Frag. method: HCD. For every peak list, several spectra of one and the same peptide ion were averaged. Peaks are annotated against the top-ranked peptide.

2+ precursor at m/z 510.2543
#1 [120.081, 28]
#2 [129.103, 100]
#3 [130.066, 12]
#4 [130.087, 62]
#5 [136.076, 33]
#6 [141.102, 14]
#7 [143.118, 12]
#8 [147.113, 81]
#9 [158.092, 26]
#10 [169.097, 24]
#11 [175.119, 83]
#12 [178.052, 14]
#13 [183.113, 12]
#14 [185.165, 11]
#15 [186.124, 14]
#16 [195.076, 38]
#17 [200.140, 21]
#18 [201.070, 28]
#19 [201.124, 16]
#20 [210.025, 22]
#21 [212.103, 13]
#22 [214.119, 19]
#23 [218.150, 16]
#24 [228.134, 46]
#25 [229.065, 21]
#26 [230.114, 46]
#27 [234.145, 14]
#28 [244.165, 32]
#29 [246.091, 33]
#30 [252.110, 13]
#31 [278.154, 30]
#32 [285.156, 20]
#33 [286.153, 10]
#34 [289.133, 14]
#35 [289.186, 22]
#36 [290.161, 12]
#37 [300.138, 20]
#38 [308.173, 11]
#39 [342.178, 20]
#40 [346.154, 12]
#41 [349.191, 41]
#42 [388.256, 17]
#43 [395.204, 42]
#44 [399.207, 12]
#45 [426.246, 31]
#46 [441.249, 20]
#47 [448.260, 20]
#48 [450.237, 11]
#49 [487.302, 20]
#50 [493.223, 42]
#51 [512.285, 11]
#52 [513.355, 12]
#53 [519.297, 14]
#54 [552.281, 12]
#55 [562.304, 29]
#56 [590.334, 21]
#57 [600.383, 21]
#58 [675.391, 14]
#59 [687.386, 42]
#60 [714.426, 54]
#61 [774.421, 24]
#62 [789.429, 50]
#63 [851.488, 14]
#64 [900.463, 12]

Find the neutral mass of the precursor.
The value is 1018.494 Da, the product of (m/z − 1.00728) and 2.

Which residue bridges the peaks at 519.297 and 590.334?
Subtraction gives 71.037, which matches the residue mass of alanine (A) (71.037).

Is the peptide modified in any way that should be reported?
None to report.

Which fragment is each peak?
m/z 147.113: y1
m/z 218.150: y2
m/z 289.186: y3
m/z 388.256: y4
m/z 519.297: y5
m/z 590.334: y6
m/z 687.386: y7
m/z 774.421: y8
m/z 246.091: b2
m/z 129.103: y1-H2O
m/z 130.087: y1-NH3
m/z 200.140: y2-H2O
m/z 201.124: y2-NH3
m/z 229.065: b2-NH3
m/z 300.138: int PAM
m/z 399.207: int PAMV

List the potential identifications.
1. MNSPAMVAAK (confidence 99%)

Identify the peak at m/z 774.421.
Identity of m/z 774.421: y8 - the last 8 residues (SPAMVAAK), charge 1+.